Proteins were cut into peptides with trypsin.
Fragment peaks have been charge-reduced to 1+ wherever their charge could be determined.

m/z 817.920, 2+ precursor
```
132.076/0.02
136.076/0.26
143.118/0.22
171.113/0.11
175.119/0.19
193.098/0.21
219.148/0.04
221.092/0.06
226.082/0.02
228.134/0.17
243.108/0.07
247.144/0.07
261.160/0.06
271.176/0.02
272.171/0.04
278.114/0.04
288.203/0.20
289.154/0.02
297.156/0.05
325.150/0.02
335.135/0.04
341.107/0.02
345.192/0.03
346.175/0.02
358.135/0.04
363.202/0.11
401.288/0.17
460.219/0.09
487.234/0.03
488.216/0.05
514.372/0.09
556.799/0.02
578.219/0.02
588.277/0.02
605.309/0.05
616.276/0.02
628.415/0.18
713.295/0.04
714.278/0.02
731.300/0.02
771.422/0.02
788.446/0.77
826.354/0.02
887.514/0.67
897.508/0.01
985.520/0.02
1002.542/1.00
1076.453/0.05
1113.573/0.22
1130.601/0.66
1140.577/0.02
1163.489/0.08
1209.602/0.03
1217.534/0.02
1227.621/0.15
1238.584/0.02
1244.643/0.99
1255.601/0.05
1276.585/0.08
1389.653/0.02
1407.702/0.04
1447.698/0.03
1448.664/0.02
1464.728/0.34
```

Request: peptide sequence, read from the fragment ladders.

The precursor m/z of 817.920 at charge 2+ translates to a neutral mass of 1633.825 Da.

Starting from water plus a proton (19.018), the y series reads from the C-terminus:
y1 175.119: +156.101 = R
y2 288.203: +113.084 = L/I
y3 401.288: +113.085 = L/I
y4 514.372: +113.084 = L/I
y5 628.415: +114.043 = N
y6 788.446: +160.031 = C(+57.02)
y7 887.514: +99.068 = V
y8 1002.542: +115.028 = D
y9 1130.601: +128.059 = Q
y10 1244.643: +114.042 = N
y11 1407.702: +163.059 = Y
y12 1464.728: +57.026 = G
MH+ exceeds the last y ion by 170.10, corresponding to possibly A + V, or G + L/I (order not shown)

Beginning at a proton (1.007), read the b ions from the N-terminus:
b2 171.113: +170.106 = possibly A + V, or G + L/I (order not shown)
b3 228.134: +57.021 = G

Result: (170.106 Da)GYNQDVC[Carbamidomethyl]NLLLR, incomplete where a mass is shown. Mass does not tell L from I, so L stands for either.

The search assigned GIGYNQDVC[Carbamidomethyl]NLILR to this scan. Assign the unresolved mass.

GI accounts for the 170.106 gap (calc. 170.106).
Total: 1633.825 Da calculated, 1633.825 Da from the precursor.

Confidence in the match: high
Fragment annotation: {"y8": 1002.542, "y10": 1244.643, "y6": 788.446, "y7": 887.514, "y9": 1130.601, "y12": 1464.728, "imm(Y)": 136.076, "y9-NH3": 1113.573, "a2": 143.118, "internal-GY-CO": 193.098, "y2": 288.203, "y1": 175.119, "y5": 628.415, "y3": 401.288, "b3": 228.134, "y10-NH3": 1227.621, "b2": 171.113, "y4": 514.372, "internal-NQ": 243.108, "internal-GY": 221.092, "b5-NH3": 488.216, "internal-NQD": 358.135, "internal-YN": 278.114, "y11": 1407.702, "internal-GYN": 335.135, "y12-NH3": 1447.698, "b5-H2O": 487.234, "b6-NH3": 616.276, "b7-NH3": 731.300, "y6-NH3": 771.422, "y8-NH3": 985.520, "y9-H2O^2": 556.799, "b11-NH3": 1217.534, "y2-NH3": 271.176}